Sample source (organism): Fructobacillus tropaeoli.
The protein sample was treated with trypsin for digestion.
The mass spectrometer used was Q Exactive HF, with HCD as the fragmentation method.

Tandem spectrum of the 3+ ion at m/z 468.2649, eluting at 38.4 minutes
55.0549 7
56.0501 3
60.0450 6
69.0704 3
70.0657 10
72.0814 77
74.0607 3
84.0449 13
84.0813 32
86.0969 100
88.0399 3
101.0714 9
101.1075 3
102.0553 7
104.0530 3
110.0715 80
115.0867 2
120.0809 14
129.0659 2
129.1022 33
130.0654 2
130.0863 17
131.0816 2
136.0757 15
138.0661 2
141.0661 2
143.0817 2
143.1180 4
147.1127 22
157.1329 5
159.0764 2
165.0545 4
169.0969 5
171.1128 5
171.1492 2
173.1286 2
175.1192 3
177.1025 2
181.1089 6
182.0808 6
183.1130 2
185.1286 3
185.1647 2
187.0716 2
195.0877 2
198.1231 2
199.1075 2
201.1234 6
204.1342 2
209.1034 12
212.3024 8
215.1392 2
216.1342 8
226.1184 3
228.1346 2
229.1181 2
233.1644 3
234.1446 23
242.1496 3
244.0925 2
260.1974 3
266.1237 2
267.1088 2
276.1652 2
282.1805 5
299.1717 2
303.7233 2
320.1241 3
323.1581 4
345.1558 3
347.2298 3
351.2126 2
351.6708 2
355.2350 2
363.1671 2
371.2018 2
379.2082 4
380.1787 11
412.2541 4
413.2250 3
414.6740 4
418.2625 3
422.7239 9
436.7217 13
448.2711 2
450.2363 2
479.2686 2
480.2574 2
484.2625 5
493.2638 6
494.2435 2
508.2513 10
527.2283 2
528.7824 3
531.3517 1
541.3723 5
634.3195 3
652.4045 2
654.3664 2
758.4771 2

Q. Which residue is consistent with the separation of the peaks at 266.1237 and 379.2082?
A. It works out to 113.0845, which fits leucine or isoleucine (L/I) (residue mass 113.0841).

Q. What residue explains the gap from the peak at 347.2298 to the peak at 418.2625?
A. The difference is 71.0327, which corresponds to alanine (A), residue mass 71.0371.

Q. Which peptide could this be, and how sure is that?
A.
1. HAGLEHGGILAISK (high, 99%)

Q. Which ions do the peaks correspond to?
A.
60.0450  immonium S
74.0607  y1++
84.0449  immonium E-H2O
84.0813  immonium K-NH3
86.0969  immonium L/I
101.0714  int AG-CO
101.1075  immonium K
102.0553  immonium E
110.0715  immonium H
129.0659  int AG
129.1022  y1-H2O
130.0863  y1-NH3
143.1180  int GL-CO
147.1127  y1
157.1329  int LA-CO
171.1128  int GL
181.1089  a2
185.1286  int LA
195.0877  int HG
201.1234  y4-NH3++
209.1034  b2
216.1342  y2-H2O
228.1346  int GGI
234.1446  y2
242.1496  int AGL
266.1237  b3
267.1088  int EH
323.1581  b6++
347.2298  y3
351.2126  a4
351.6708  b7++
355.2350  int GILA
379.2082  b4
380.1787  b8++
418.2625  y4
436.7217  b9++
448.2711  y9++
480.2574  a5
484.2625  b10-H2O++
493.2638  b10++
508.2513  b5
528.7824  b11++
531.3517  y5
758.4771  y8